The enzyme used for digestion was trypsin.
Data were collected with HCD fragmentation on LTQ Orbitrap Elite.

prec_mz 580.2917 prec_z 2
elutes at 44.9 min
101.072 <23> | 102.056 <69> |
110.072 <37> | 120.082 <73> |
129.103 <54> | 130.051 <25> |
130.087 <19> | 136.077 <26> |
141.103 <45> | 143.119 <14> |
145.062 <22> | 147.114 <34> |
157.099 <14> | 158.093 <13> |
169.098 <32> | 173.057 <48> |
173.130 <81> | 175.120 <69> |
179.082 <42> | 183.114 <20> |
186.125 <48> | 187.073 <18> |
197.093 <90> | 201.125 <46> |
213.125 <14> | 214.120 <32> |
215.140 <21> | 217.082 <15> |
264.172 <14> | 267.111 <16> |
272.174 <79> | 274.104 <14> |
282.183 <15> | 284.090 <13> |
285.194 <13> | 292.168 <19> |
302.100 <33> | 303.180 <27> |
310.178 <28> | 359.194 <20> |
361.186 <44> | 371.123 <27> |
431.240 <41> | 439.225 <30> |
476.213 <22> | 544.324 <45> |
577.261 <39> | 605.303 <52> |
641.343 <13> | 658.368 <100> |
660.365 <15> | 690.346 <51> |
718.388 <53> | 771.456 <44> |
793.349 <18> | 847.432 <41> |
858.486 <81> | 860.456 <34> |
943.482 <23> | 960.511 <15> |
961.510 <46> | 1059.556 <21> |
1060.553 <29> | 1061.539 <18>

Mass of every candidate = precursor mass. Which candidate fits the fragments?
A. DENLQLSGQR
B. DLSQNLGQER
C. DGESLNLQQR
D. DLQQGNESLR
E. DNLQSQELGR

The answer is C, DGESLNLQQR.

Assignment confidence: 0.99
Ion assignments:
imm. Q: 101.072
imm. E: 102.056
a2: 145.062
y1-NH3: 158.093
b2: 173.057
y1: 175.120
a3: 274.104
b3-H2O: 284.090
b3: 302.100
y2: 303.180
b4-H2O: 371.123
y3: 431.240
y4: 544.324
y5-NH3: 641.343
y5: 658.368
y6: 771.456
y7: 858.486